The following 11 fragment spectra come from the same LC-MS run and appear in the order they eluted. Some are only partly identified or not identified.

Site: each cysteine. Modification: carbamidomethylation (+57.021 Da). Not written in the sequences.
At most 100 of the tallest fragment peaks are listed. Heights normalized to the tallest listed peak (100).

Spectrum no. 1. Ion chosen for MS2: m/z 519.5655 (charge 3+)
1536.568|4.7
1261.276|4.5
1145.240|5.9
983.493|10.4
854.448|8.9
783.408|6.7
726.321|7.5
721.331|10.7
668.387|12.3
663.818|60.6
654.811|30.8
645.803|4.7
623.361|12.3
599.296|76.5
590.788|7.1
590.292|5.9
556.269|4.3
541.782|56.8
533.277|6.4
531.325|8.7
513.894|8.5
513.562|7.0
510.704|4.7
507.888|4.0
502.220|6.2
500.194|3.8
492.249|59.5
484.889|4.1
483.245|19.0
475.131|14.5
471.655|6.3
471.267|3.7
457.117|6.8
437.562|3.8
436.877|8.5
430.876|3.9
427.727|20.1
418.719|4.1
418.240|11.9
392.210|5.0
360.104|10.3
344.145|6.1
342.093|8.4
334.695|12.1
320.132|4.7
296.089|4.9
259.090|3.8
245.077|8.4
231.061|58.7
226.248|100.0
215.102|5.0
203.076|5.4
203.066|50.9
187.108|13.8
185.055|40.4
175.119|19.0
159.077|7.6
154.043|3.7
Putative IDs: {"DDEDVEADHLKDR": 0.99}
Explained intensity: 70%
Stretches of unproven order: K11-D12
Peak annotations:
mz,ion
175.119,y1
187.108,int DV-CO
203.066,a2
215.102,int DV
231.061,b2
245.077,int DE
334.695,y5²⁺
342.093,b3-H2O
344.145,int EDV
360.104,b3
392.210,y6²⁺
418.240,y3
418.719,y7-H2O²⁺
427.727,y7²⁺
457.117,b4-H2O
475.131,b4
483.245,y8-H2O²⁺
492.249,y8²⁺
513.562,prec-H2O³⁺
513.894,prec-NH3³⁺
531.325,y4
541.782,y9²⁺
590.292,y10-H2O²⁺
590.788,y10-NH3²⁺
599.296,y10²⁺
654.811,y11-H2O²⁺
663.818,y11²⁺
668.387,y5
721.331,y12²⁺
783.408,y6
854.448,y7
983.493,y8

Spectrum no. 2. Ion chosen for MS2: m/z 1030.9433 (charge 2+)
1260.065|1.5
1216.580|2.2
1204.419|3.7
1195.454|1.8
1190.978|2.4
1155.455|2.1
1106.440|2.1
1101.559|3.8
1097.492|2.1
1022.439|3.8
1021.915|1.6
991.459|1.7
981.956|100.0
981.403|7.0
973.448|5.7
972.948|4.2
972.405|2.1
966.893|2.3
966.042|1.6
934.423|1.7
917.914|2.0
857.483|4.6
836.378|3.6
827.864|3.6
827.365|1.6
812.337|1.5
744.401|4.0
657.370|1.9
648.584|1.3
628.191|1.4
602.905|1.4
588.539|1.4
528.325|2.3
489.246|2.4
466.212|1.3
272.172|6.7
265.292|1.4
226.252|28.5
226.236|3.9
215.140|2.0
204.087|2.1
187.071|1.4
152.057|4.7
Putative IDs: {"KYQS[+79.9663]EEDEDISEQKPR": 0.99}
Explained intensity: 59%
Stretches of unproven order: Y2-E6, E8-D9, Q13-K14, P15-R16
Peak annotations:
mz,ion
272.172,y2
489.246,b4-H3PO4
528.325,y4
657.370,y5
744.401,y6
812.337,y13-H2O²⁺
836.378,y14-H3PO4²⁺
857.483,y7
917.914,y15-H3PO4²⁺
966.893,y15²⁺
981.956,prec-H3PO4²⁺
1022.439,prec-NH3²⁺
1101.559,y9
1216.580,y10

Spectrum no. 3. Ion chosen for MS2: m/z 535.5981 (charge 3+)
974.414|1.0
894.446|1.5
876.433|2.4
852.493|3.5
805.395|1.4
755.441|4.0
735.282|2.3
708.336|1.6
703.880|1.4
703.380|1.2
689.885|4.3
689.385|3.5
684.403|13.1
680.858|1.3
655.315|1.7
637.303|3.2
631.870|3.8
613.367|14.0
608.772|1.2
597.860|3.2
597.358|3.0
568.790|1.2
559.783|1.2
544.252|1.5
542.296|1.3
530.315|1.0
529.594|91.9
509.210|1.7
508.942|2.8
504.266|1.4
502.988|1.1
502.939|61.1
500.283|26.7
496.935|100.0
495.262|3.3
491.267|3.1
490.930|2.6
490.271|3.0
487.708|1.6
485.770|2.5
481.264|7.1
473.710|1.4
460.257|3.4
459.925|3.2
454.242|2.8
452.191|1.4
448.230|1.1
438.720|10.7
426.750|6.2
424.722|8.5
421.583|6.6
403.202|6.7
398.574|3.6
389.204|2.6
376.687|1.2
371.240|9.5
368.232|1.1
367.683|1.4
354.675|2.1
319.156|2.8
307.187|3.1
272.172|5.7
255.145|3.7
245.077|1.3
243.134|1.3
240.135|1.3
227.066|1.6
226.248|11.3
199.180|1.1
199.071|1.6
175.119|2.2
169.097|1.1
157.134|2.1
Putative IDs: {"EDS[+79.9663]GRKPAAIEVPR": 0.99}
Explained intensity: 58%
Stretches of unproven order: E1-D2, G4-K6
Peak annotations:
mz,ion
169.097,int PA
175.119,y1
227.066,b2-H2O
240.135,int PAA
243.134,int IE
245.077,b2
255.145,y2-NH3
272.172,y2
307.187,y5²⁺
368.232,int KPAA
371.240,y3
376.687,b7-H3PO4²⁺
398.574,y11³⁺
426.750,y8²⁺
452.191,b8-H2O²⁺
454.242,y12³⁺
487.708,b9-H2O²⁺
500.283,y4
502.939,prec-H3PO4³⁺
504.266,b10-H3PO4²⁺
529.594,prec-H2O³⁺
544.252,b10-H2O²⁺
568.790,b11-H3PO4²⁺
597.358,y11²⁺
597.860,y11²⁺+i
608.772,b11-H2O²⁺
613.367,y5
631.870,y12-H3PO4²⁺
655.315,b6-H3PO4
680.858,y12²⁺
684.403,y6
689.385,y13-H3PO4²⁺
689.885,y13-H3PO4²⁺+i
735.282,b6-H2O
755.441,y7
852.493,y8
894.446,b9-H3PO4
974.414,b9-H2O

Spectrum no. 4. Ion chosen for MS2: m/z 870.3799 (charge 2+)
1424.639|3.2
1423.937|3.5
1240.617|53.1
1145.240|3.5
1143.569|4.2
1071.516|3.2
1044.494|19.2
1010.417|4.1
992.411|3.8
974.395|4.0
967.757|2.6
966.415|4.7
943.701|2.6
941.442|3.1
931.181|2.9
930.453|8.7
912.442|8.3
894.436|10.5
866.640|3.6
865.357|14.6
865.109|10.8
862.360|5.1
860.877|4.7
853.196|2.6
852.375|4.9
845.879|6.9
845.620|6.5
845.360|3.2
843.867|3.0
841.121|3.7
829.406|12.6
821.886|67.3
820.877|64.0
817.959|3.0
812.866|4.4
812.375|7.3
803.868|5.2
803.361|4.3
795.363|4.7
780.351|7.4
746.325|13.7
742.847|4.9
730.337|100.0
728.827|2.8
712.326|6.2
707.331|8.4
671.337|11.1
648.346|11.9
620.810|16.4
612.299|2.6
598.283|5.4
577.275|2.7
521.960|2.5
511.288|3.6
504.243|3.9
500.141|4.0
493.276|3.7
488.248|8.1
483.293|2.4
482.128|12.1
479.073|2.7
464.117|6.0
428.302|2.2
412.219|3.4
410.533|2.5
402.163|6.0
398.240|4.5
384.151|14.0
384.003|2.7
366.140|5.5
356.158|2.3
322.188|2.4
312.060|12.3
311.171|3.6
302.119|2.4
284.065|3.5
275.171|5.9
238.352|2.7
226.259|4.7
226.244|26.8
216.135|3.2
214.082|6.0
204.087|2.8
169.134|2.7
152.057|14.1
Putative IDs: {"SGS[+79.9663]STPVNTVPENDGAK": 0.60, "S[+79.9663]GSSTPVNTVPENDGAK": 0.40}
The doubt is over which residue is modified.
Peak annotations under the best match:
mz,ion
214.082,b3-H3PO4
275.171,y3
284.065,a3
311.171,int PVN
312.060,b3
402.163,b5-H3PO4
412.219,int TPVN
482.128,b5-H2O
500.141,b5
504.243,y5
511.288,int PVNTV
598.283,b7-H3PO4
612.299,y12-NH3²⁺
620.810,y12²⁺
671.337,y13²⁺
712.326,b8-H3PO4
730.337,y7
812.375,y8-NH3
829.406,y8
912.442,b10-H3PO4
930.453,y9
992.411,b10-H2O
1010.417,b10
1044.494,y10
1143.569,y11
1240.617,y12
1424.639,b15-H3PO4

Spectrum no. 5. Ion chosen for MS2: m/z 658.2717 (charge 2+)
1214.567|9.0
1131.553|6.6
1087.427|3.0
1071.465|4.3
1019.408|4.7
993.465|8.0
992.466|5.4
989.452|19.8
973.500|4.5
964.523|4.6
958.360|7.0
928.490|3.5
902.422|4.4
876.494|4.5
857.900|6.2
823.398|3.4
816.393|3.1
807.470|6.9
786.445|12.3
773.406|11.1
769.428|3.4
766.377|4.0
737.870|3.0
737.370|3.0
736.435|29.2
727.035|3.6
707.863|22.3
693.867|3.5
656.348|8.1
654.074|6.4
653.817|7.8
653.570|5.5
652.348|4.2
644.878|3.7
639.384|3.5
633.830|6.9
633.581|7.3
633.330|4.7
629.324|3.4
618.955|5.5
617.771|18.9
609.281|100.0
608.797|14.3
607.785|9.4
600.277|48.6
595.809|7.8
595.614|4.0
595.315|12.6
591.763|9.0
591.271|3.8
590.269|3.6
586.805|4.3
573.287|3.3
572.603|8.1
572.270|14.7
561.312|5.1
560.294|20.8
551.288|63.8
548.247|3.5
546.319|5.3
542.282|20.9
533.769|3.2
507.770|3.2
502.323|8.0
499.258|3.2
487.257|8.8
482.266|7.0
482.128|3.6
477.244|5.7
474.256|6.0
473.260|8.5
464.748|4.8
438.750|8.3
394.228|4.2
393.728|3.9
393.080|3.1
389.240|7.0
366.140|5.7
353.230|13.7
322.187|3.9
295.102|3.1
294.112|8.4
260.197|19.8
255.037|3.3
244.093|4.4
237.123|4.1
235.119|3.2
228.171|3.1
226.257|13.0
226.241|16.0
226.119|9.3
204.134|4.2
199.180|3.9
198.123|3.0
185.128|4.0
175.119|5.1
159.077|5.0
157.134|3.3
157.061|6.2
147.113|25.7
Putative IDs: {"S[+79.9663]SSS[+79.9663]APHLEIK": 0.65, "SS[+79.9663]SS[+79.9663]APHLEIK": 0.30}
The doubt is over which residue is modified.
Peak annotations under the best match:
mz,ion
147.113,y1
157.061,b2-H3PO4
244.093,b3-H3PO4
255.037,b2
260.197,y2
389.240,y3
438.750,y8-H3PO4²⁺
477.244,int PHLE
482.128,b5-H3PO4
482.266,y9-H3PO4²⁺
502.323,y4
609.281,prec-H3PO4²⁺
639.384,y5
736.435,y6
807.470,y7
876.494,y8-H3PO4
958.360,b9-H3PO4

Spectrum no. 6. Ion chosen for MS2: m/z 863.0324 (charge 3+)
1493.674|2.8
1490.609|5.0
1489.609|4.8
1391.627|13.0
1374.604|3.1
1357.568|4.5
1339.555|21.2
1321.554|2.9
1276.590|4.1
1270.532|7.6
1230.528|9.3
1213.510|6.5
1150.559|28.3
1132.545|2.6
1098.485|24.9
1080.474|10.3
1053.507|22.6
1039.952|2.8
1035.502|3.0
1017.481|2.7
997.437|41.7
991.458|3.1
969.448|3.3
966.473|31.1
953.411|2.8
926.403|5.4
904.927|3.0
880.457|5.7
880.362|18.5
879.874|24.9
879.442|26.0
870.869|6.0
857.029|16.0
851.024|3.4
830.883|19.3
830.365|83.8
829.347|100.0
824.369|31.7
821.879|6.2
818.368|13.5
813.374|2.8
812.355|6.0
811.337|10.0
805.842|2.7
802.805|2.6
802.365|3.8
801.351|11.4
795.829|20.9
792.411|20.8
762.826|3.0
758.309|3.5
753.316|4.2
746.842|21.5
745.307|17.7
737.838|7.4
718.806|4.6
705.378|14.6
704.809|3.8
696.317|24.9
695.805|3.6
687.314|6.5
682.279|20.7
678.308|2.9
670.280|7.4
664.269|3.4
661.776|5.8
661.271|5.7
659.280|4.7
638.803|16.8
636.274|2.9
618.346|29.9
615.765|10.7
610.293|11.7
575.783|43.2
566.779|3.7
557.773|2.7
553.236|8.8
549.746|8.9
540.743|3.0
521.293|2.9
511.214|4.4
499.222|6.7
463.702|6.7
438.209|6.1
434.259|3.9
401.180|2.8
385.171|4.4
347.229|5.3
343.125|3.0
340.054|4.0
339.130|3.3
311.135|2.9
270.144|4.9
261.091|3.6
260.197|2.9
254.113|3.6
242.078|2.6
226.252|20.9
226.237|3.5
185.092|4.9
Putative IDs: {"AGATHDEFPATNGS[+79.9663]PSSSSSPSSSIK via the M+1 peak": 0.90}
Explained intensity: 52%
Stretches of unproven order: A1-H5, N12-G13, I25-K26
Peak annotations:
mz,ion
185.092,int PS
260.197,y2
270.144,int PAT
347.229,y3
434.259,y4
438.209,b5
463.702,b9²⁺
499.222,b10²⁺
521.293,y5
540.743,b11-H2O²⁺
549.746,b11²⁺
553.236,b6
566.779,y12-H2O²⁺
575.783,y12²⁺
610.293,y13-H3PO4²⁺
618.346,y6
638.803,y14-H3PO4²⁺
659.280,y13²⁺
664.269,b7-H2O
682.279,b7
705.378,y7
792.411,y8
801.351,a8
811.337,b8-H2O
829.347,b8
857.029,prec-NH3³⁺
870.869,y18-NH3²⁺
879.442,y9
926.403,b9
966.473,y10
969.448,a10
997.437,b10
1035.502,y11-H2O
1053.507,y11
1080.474,b11-H2O
1098.485,b11
1132.545,y12-H2O
1150.559,y12
1276.590,y14-H3PO4

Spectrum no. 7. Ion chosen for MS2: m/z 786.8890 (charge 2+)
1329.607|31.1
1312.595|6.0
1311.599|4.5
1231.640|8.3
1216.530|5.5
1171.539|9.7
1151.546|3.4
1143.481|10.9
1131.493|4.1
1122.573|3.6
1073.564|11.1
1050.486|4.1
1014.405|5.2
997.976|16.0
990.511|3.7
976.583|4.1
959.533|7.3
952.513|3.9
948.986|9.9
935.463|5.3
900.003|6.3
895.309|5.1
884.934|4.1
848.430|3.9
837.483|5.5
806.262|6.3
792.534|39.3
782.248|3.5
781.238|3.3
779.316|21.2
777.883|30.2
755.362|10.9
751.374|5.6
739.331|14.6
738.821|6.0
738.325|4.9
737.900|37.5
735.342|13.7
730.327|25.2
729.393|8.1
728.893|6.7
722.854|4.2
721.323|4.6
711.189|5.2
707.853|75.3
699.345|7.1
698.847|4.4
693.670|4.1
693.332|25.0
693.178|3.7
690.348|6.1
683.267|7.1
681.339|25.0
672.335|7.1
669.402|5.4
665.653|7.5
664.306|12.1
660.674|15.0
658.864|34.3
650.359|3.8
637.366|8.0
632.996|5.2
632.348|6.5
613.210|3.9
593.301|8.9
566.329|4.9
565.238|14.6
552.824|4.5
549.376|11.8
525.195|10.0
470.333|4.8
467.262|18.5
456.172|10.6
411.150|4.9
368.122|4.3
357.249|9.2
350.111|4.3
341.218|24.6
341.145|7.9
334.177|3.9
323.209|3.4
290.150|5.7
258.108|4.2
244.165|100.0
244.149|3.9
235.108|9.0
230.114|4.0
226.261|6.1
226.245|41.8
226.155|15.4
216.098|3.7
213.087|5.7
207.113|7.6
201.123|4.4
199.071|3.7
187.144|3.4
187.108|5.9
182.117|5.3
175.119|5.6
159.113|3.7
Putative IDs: {"ASPDQDS[+79.9663]PPKLLPK": 0.99}
Explained intensity: 45%
Stretches of unproven order: P3-D6, P8-K10, P13-K14
Peak annotations:
mz,ion
213.087,int PD
226.155,y2-H2O
244.165,y2
323.209,int PPK
341.145,int PDQ
357.249,y3
456.172,int PDQD
470.333,y4
549.376,int PPKLL
552.824,y10-H3PO4²⁺
593.301,y10-NH3²⁺
658.864,y12-H3PO4²⁺
683.267,b7-H3PO4
698.847,y12-H2O²⁺
699.345,y12-NH3²⁺
707.853,y12²⁺
737.900,prec-H3PO4²⁺
751.374,y13²⁺
777.883,prec-H2O²⁺
781.238,b7
792.534,y7
959.533,y8
976.583,y9-H3PO4
1216.530,b11
1231.640,b12-H3PO4
1311.599,b12-H2O
1312.595,b12-H2O+i
1329.607,b12

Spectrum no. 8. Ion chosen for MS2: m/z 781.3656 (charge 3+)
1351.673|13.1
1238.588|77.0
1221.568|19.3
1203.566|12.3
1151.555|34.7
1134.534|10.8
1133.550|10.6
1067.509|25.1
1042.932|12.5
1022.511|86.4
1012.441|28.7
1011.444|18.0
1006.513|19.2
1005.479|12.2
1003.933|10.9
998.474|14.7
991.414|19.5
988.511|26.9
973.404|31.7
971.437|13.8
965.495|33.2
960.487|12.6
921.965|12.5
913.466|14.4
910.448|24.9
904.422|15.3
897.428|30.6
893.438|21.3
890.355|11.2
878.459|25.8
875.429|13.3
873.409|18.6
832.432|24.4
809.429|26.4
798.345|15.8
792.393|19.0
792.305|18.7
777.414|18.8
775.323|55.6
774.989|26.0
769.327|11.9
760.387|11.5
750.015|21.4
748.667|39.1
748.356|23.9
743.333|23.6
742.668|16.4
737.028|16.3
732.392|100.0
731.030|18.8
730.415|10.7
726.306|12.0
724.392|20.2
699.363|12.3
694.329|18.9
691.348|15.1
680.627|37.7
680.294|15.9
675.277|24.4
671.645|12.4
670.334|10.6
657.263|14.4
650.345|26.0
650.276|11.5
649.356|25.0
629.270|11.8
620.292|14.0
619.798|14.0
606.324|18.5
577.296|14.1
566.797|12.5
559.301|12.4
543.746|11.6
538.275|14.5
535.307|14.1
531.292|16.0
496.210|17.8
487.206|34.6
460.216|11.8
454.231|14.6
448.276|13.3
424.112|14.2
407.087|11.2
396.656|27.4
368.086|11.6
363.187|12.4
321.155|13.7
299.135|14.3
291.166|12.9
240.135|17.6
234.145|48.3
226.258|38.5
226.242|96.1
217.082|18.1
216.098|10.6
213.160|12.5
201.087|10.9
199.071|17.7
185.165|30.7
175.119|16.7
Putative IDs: {"EAS[+79.9663]PPISQTLSEGSTQNSTLSK": 0.99}
Explained intensity: 30%
Stretches of unproven order: E1-A2, P4-I6, S7-T9, T19-L20, S21-K22
Peak annotations:
mz,ion
201.087,b2
234.145,y2
368.086,b3
448.276,y4
535.307,y5
577.296,b6-H3PO4
619.798,y12²⁺
649.356,y6
657.263,b6-H2O
675.277,b6
760.387,y7-NH3
777.414,y7
792.393,b8-H3PO4
878.459,y8
893.438,b9-H3PO4
965.495,y9
973.404,b9-H2O
991.414,b9
1005.479,y10-NH3
1006.513,b10-H3PO4
1022.511,y10
1133.550,y11-H2O
1134.534,y11-NH3
1151.555,y11
1221.568,y12-NH3
1238.588,y12
1351.673,y13

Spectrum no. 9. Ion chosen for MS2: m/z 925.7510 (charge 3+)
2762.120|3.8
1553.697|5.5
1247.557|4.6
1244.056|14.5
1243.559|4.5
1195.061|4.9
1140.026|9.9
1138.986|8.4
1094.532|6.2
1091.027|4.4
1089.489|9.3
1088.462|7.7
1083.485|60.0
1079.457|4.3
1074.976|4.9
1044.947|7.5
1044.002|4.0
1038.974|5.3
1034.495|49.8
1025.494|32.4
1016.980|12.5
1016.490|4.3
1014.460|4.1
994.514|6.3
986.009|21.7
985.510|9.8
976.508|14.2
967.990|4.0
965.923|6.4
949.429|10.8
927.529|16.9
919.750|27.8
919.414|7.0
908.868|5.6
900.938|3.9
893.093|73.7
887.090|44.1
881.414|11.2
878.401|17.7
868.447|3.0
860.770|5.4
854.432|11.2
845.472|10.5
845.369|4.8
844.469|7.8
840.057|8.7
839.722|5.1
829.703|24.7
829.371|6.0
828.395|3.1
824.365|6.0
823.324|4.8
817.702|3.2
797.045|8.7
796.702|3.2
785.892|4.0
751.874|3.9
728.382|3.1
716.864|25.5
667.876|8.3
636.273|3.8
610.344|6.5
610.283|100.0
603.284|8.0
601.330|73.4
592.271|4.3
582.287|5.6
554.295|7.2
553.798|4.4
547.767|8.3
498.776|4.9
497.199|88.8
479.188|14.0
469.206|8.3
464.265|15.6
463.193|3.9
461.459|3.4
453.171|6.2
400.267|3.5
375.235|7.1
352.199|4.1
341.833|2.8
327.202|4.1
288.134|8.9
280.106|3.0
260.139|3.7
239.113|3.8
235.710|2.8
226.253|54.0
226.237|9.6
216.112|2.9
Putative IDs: {"[+42.0106]-TDTHIPGNPNSS[+79.9663]PIQS[+79.9663]PTKPESLR": 0.75, "[+42.0106]-TDTHIPGNPNS[+79.9663]SPIQS[+79.9663]PTKPESLR": 0.15}
The doubt is over which residue is modified.
Peak annotations under the best match:
mz,ion
239.113,int TH
327.202,int PTK
352.199,int THI
375.235,y3
464.265,y8²⁺
469.206,a4
479.188,b4-H2O
497.199,b4
498.776,y9-H3PO4²⁺
547.767,y9²⁺
582.287,a5
592.271,b5-H2O
601.330,y5
603.284,y10-NH3²⁺
610.283,b5
667.876,y12-H3PO4²⁺
716.864,y12²⁺
839.722,y22³⁺
840.057,y22³⁺+i
878.401,b8
893.093,prec-H3PO4³⁺
919.750,prec-H2O³⁺
927.529,y8
949.429,y16²⁺
1034.495,y19-H3PO4²⁺
1038.974,b19-H3PO4²⁺
1074.976,y19-NH3²⁺
1079.457,b19-NH3²⁺
1083.485,y19²⁺
1089.489,b10
1094.532,y9
1140.026,y20²⁺

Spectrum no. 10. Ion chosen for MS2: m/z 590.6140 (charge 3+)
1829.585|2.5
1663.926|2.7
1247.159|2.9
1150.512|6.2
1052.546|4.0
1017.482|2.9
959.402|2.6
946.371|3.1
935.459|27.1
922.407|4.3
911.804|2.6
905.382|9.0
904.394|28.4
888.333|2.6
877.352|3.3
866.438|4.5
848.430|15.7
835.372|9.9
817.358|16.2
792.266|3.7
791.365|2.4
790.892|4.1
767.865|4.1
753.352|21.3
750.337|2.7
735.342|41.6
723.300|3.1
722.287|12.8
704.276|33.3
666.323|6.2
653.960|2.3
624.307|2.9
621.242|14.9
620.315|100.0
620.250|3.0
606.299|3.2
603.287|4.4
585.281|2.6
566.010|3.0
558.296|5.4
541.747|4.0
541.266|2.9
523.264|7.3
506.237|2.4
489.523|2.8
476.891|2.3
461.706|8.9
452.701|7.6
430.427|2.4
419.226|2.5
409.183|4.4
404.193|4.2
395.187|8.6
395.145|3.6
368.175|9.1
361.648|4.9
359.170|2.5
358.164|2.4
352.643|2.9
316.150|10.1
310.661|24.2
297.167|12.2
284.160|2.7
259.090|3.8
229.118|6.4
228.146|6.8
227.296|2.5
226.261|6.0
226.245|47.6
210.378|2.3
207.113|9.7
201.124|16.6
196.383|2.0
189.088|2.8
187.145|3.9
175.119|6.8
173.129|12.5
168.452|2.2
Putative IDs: {"RAS[+79.9663]PETISLDPNSFR": 0.99}
Explained intensity: 70%
Stretches of unproven order: R1-A2, P4-E5, N12-F14
Peak annotations:
mz,ion
173.129,int IS-CO
175.119,y1
201.124,int IS
228.146,b2
229.118,int LD
297.167,b3-H3PO4
310.661,y5²⁺
316.150,int SLD
352.643,b6-H2O²⁺
359.170,y6-H2O²⁺
361.648,b6²⁺
368.175,y6²⁺
395.145,b3
409.183,b7-H2O²⁺
452.701,b8-H2O²⁺
461.706,b8²⁺
506.237,y4-NH3
523.264,y4
603.287,y5-NH3
620.315,y5
621.242,b5
624.307,b6-H3PO4
704.276,b6-H2O
722.287,b6
735.342,y6
817.358,b7-H2O
835.372,b7
848.430,y7
904.394,b8-H2O
905.382,b8-NH3
922.407,b8
935.459,y8
1017.482,b9-H2O
1052.546,b10-H3PO4
1150.512,b10

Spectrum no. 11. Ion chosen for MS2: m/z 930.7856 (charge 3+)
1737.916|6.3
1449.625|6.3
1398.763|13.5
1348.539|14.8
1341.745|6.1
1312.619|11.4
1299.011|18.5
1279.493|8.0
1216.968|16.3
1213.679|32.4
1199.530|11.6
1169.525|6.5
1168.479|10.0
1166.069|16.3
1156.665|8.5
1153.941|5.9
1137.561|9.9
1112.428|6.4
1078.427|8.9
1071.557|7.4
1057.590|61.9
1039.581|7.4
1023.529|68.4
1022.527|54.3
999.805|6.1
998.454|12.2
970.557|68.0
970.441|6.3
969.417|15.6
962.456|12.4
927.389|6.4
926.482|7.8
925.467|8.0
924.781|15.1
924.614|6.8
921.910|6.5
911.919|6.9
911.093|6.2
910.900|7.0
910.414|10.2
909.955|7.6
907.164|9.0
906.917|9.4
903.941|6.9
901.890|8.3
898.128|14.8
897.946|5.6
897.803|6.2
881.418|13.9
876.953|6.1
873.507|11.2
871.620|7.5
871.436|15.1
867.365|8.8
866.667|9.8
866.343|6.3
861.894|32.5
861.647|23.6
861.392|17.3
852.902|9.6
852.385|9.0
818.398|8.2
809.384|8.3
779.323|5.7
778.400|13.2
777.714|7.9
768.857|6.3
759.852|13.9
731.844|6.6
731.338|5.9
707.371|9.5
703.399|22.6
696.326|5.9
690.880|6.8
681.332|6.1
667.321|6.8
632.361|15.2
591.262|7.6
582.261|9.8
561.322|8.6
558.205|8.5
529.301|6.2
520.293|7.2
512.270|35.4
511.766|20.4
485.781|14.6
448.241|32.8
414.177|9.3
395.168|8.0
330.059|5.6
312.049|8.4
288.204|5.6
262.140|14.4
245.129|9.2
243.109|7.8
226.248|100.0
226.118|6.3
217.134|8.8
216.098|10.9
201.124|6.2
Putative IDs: {"ADHAS[+79.9663]STSLQSGGLGGAGVSPGIAAISVDK": 0.30, "ADHASS[+79.9663]TSLQSGGLGGAGVSPGIAAISVDK": 0.25, "ADHASSTSLQS[+79.9663]GGLGGAGVSPGIAAISVDK": 0.20, "ADHASSTS[+79.9663]LQSGGLGGAGVSPGIAAISVDK": 0.20}
The doubt is over which residue is modified.
Peak annotations under the best match:
mz,ion
243.109,int GGAG
262.140,y2
395.168,b4
448.241,y4
485.781,y10²⁺
520.293,y11-H2O²⁺
529.301,y11²⁺
561.322,y5
591.262,b13-H3PO4²⁺
632.361,y6
690.880,y16-H2O²⁺
703.399,y7
768.857,b18-H3PO4²⁺
818.398,b19-H3PO4²⁺
852.385,b9-H3PO4
861.894,b20-H3PO4²⁺
867.365,b19²⁺
873.507,y9
898.128,prec-H3PO4³⁺
901.890,b20-H2O²⁺
910.900,b20²⁺
924.781,prec-H2O³⁺
970.557,y10
1039.581,y11-H2O
1057.590,y11
1078.427,b10
1156.665,y12
1213.679,y13
1279.493,b13
1341.745,y15
1398.763,y16
1449.625,b15

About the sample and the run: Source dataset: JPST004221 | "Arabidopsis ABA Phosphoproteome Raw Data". Organism(s): Arabidopsis thaliana. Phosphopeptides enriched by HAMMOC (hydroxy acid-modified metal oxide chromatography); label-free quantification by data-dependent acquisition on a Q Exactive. Proteins were digested with trypsin. MS instrument: Q Exactive | fragmentation: HCD.